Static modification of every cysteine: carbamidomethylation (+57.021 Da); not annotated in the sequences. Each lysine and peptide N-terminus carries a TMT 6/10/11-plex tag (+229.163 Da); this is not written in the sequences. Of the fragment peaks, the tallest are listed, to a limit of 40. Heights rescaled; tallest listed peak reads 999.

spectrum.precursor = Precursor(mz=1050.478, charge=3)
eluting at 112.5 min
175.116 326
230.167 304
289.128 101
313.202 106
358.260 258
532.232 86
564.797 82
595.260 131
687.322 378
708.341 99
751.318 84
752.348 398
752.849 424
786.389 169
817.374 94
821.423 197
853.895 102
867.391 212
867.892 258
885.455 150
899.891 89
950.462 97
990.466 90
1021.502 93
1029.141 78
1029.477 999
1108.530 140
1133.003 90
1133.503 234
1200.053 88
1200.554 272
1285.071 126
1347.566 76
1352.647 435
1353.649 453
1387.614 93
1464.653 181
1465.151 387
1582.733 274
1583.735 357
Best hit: M[Oxidation]VCDVVSRMEDTEPFSAELLSAMMR
Est. probability: 0.90
Next best: none
Modifications: oxidation on M1 | Calculated mass: 3148.4574 Da | Explained intensity: 49% | Bond coverage: 10 of 24 | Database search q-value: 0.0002 | Organism: Mus musculus | Neutral mass: 3148.412 Da | Order taken from the database: M1-D4, V5-D11, T12-E13, P14-F15, S21-M24
Interpreted peaks:
175.116 326 "y1"
230.167 304 "intact tag"
289.128 101 "y2-NH3"
313.202 106 "?"
358.260 258 "?"
532.232 86 "internal-PFSAE"
564.797 82 "?"
595.260 131 "y5"
687.322 378 "b4-CH4SO"
708.341 99 "y6"
751.318 84 "b4"
752.348 398 "?"
752.849 424 "?"
786.389 169 "b5-CH4SO"
817.374 94 "?"
821.423 197 "y7"
853.895 102 "?"
867.391 212 "?"
867.892 258 "?"
885.455 150 "b6-CH4SO"
899.891 89 "?"
950.462 97 "y8"
990.466 90 "?"
1021.502 93 "y9"
1029.141 78 "prec-CH4SO^3"
1029.477 999 "?"
1108.530 140 "y10"
1133.003 90 "?"
1133.503 234 "?"
1200.053 88 "y21^2"
1200.554 272 "?"
1285.071 126 "?"
1347.566 76 "?"
1352.647 435 "y12"
1353.649 453 "y12 13C"
1387.614 93 "?"
1464.653 181 "y13-NH3"
1465.151 387 "?"
1582.733 274 "y14"
1583.735 357 "y14 13C"

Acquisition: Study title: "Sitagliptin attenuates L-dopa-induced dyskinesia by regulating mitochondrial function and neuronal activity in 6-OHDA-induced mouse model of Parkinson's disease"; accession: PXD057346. Derived from Mus musculus. The sample was digested using trypsin. Note that the data were acquired on Orbitrap Exploris 240 with HCD fragmentation.